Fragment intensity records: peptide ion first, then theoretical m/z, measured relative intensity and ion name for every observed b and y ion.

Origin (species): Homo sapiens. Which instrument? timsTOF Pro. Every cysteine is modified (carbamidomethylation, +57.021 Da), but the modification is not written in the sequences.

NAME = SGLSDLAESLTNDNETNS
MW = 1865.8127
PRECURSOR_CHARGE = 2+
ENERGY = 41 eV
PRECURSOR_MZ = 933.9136
mz	Relative	annotation
1522.650	280	y14
1094.460	587	y10
973.484	566	b10
894.344	580	y8
860.400	300	b9
793.296	517	y7
773.368	768	b8
644.325	999	b7
573.288	286	b6
450.183	398	y4
321.140	908	y3

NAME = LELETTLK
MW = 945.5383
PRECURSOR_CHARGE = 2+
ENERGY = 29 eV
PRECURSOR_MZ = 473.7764
mz	Relative	annotation
833.461	715	y7
704.419	999	y6
591.335	664	y5
485.261	500	b4
462.292	443	y4
361.245	449	y3
260.197	506	y2

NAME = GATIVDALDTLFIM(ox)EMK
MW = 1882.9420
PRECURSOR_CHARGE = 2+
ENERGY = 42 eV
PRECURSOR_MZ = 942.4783
mz	Relative	annotation
1442.691	407	y12
1256.626	314	y10
1143.542	426	y9
957.489	490	b10
814.384	999	y6
667.315	361	y5
628.330	805	b7
554.231	833	y4
442.266	583	b5

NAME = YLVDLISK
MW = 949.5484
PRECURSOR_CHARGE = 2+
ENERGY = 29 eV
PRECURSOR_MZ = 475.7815
mz	Relative	annotation
787.492	534	y7
674.408	363	y6
575.340	664	y5
460.313	410	y4
347.229	999	y3

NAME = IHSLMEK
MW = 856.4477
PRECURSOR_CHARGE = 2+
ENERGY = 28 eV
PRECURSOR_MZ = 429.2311
mz	Relative	annotation
744.371	508	y6
711.349	138	b6
607.312	999	y5
451.266	420	b4
407.196	502	y3
338.182	834	b3
276.155	662	y2
251.150	558	b2

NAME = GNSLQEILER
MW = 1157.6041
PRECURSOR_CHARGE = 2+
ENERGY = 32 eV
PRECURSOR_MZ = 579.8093
mz	Relative	annotation
987.547	263	y8
900.515	144	y7
787.431	999	y6
742.373	128	b7
659.372	698	y5
530.330	494	y4
500.246	177	b5
417.246	361	y3
372.188	287	b4
304.162	43	y2
259.104	211	b3

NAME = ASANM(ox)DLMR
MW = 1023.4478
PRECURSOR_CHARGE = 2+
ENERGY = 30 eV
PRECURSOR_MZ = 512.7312
mz	Relative	annotation
953.418	309	y8
866.386	650	y7
795.349	452	y6
681.306	999	y5
534.270	602	y4
419.243	412	y3
306.159	817	y2

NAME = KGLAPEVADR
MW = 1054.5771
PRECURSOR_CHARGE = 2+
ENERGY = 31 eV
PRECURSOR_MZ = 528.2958
mz	Relative	annotation
927.489	363	y9
881.473	579	b9
870.468	307	y8
757.384	999	y7
686.347	488	y6
589.294	670	y5
460.251	919	y4

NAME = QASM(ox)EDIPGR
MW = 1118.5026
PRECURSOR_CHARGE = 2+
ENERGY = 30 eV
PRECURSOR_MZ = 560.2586
mz	Relative	annotation
920.414	577	y8
833.382	184	y7
686.347	999	y6
557.304	161	y5
442.277	707	y4
329.193	538	y3

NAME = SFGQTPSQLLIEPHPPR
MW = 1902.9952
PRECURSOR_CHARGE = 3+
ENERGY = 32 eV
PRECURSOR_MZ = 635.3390
mz	Relative	annotation
1383.774	384	y12
1301.674	512	b12
1286.722	354	y11
1199.690	162	y10
1172.631	261	b11
1071.631	44	y9
1059.547	226	b10
958.547	413	y8
845.463	807	y7
835.455	532	y15 2+
742.915	999	y13 2+
732.379	428	y6
692.391	694	y12 2+
603.336	989	y5
600.348	684	y10 2+
521.235	526	b5
506.283	433	y4
420.188	285	b4
369.224	984	y3
235.108	335	b2

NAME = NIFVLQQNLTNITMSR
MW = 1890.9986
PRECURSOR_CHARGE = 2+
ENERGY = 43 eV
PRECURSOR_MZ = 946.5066
mz	Relative	annotation
1305.658	749	y11
1177.599	165	y10
1070.599	268	b9
1049.541	402	y9
935.498	432	y8
843.472	140	b7
822.414	116	y7
721.366	457	y6
715.414	268	b6
607.323	366	y5
587.355	573	b5
494.239	999	y4
474.271	700	b4
393.191	487	y3
375.203	505	b3
228.134	402	b2